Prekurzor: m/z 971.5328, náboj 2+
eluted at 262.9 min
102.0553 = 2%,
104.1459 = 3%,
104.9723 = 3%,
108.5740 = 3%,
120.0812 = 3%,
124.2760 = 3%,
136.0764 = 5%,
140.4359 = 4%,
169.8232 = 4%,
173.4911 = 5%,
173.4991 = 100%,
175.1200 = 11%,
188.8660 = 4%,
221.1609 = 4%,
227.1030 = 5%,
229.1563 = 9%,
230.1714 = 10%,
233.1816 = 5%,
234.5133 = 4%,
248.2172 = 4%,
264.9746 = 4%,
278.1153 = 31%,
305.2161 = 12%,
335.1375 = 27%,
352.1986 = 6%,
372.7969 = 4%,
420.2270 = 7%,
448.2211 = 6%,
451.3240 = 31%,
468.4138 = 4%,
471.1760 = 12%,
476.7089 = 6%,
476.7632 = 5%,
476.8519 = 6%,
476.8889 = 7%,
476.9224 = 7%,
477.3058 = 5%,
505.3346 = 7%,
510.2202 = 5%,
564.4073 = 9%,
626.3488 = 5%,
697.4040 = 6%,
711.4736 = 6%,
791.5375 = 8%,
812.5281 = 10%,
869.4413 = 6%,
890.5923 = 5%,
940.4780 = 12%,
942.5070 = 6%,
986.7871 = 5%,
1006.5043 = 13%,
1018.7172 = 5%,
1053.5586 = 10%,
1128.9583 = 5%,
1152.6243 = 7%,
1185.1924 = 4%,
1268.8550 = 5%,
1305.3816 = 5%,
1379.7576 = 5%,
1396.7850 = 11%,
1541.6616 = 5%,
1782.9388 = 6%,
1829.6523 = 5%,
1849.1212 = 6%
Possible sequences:
1) NYGLVPEEDITFIK[+304.2071]	99%
PTMs: a TMTpro tag on K14 | Chemical formula: C84[13C]7H141N17[15N]2O27 | Calculated monoisotopic mass: 1941.0420 Da | Error: +4.7 ppm | Explained intensity: 29% | Bond coverage: 7 of 13 | Observed mass: 1941.051 Da
Fragment annotation:
imm(E) 102.0553
imm(F) 120.0812
imm(Y) 136.0764
b2 278.1153
tag ion 305.2161
b3 335.1375
a4 420.2270
b4 448.2211
y1 451.3240
int(PEED) 471.1760
y2 564.4073
y3 711.4736
y4 812.5281

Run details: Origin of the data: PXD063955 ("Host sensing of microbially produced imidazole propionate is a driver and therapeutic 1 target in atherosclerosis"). The sample analysed here came from Mus musculus. The digest was prepared with trypsin. MS instrument: Orbitrap Fusion | fragmentation: HCD.